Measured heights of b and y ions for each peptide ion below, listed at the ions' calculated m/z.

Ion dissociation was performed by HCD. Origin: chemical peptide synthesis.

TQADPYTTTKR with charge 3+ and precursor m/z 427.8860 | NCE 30
[866.473,144] "y7"
[769.420,141] "y6"
[606.357,443] "y5"
[526.772,152] "y9++"
[513.230,44] "b5"
[505.309,259] "y4"
[491.254,112] "y8++"
[433.740,999] "y7++"
[416.178,44] "b4"
[404.262,80] "y3"
[385.214,34] "y6++"
[303.682,48] "y5++"
[303.214,22] "y2"
[301.151,18] "b3"
[253.158,24] "y4++"
[230.114,246] "b2"
[175.119,128] "y1"

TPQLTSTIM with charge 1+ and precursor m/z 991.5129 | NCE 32
[729.378,73] "b7"
[628.330,416] "b6"
[541.298,404] "b5"
[440.250,999] "b4"
[327.166,528] "b3"
[263.142,56] "y2"
[199.108,155] "b2"

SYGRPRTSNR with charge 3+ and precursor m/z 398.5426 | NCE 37
[477.242,422] "y4"
[376.194,192] "y3"
[365.701,515] "y6++"
[175.119,999] "y1"

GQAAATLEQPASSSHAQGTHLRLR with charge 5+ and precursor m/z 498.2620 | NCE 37
[1051.612,23] "y9"
[937.983,29] "y17++"
[873.461,31] "y16++"
[852.516,28] "y7"
[809.432,443] "y15++"
[760.906,777] "y14++"
[742.373,29] "b8"
[725.387,999] "y13++"
[681.871,410] "y12++"
[638.355,340] "y11++"
[613.330,47] "b7"
[594.839,373] "y10++"
[557.388,36] "y4"
[539.957,420] "y15+++"
[526.310,631] "y9++"
[507.606,272] "y14+++"
[500.246,114] "b6"
[490.791,217] "y8++"
[483.927,340] "y13+++"
[454.916,103] "y12+++"
[444.304,26] "y3"
[426.762,120] "y7++"
[425.906,88] "y11+++"
[399.199,43] "b5"
[398.251,22] "y6++"
[396.895,206] "y10+++"
[347.727,29] "y5++"
[328.162,86] "b4"
[288.203,68] "y2"
[257.124,255] "b3"
[186.087,507] "b2"
[175.119,253] "y1"

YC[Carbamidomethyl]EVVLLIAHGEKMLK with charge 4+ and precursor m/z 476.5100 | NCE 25
[913.492,50] "y8"
[842.455,50] "y7"
[764.365,124] "b6"
[705.396,65] "y6"
[676.410,56] "y12++"
[651.281,303] "b5"
[626.876,630] "y11++"
[580.656,40] "y15+++"
[570.334,999] "y10++"
[552.212,400] "b4"
[513.792,685] "y9++"
[457.250,240] "y8++"
[453.144,145] "b3"
[421.731,129] "y7++"
[418.253,125] "y11+++"
[380.558,72] "y10+++"
[342.864,52] "y9+++"
[324.101,78] "b2"
[147.113,20] "y1"

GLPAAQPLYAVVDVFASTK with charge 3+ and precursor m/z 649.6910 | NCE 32
[1199.631,125] "y11"
[1036.567,124] "y10"
[982.536,181] "b10"
[965.530,181] "y9"
[866.462,468] "y8"
[767.393,542] "y7"
[748.435,182] "b8"
[652.366,98] "y6"
[635.351,116] "b7"
[600.319,85] "y11++"
[553.298,221] "y5"
[538.298,122] "b6"
[410.240,294] "b5"
[406.230,128] "y4"
[339.203,193] "b4"
[277.153,90] "y5++"
[268.166,190] "b3"
[171.113,999] "b2"
[147.113,341] "y1"